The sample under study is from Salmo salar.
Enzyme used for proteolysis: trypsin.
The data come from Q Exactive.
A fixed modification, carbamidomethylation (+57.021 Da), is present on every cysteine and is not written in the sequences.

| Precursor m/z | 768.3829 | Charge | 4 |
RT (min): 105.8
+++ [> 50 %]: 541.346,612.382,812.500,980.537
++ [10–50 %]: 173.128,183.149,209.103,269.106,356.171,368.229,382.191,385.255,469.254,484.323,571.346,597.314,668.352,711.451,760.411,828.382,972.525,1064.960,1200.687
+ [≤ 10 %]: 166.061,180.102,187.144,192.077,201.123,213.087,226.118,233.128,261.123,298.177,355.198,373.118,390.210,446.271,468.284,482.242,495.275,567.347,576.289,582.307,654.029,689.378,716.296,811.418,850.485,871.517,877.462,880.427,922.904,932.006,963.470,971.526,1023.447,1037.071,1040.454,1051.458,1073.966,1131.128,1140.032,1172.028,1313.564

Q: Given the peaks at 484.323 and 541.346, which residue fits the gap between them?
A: A gap of 57.023 fits glycine (G), residue mass 57.021.

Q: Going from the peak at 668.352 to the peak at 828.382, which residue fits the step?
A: With a residue mass of 160.031, cysteine (C) with carbamidomethylation matches the gap of 160.030.

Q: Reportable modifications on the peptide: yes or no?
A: Yes, specifically oxidation on M13.

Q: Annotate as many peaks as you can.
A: y5 at 541.346 | y6 at 612.382 | y8 at 812.500 | b3 at 356.171 | b2 at 209.103 | y7 at 711.451 | y3-NH3 at 368.229 | y3 at 385.255 | b6 at 668.352 | b7 at 828.382 | b5 at 597.314 | int. TV-CO at 173.128 | b4 at 469.254 | y4 at 484.323 | b18-NH3²⁺ at 1064.960 | int. TV at 201.123 | b20-NH3²⁺ at 1172.028 | int. CPD at 373.118 | int. PD at 213.087 | b9 at 1040.454 | b11 at 1313.564

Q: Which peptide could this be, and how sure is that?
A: AHFLQACPDCLVM[Oxidation]HFSNTITVAGVPIR
Probability correct: 99%

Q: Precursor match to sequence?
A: Computed m/z 768.3819, giving +1.2 ppm error.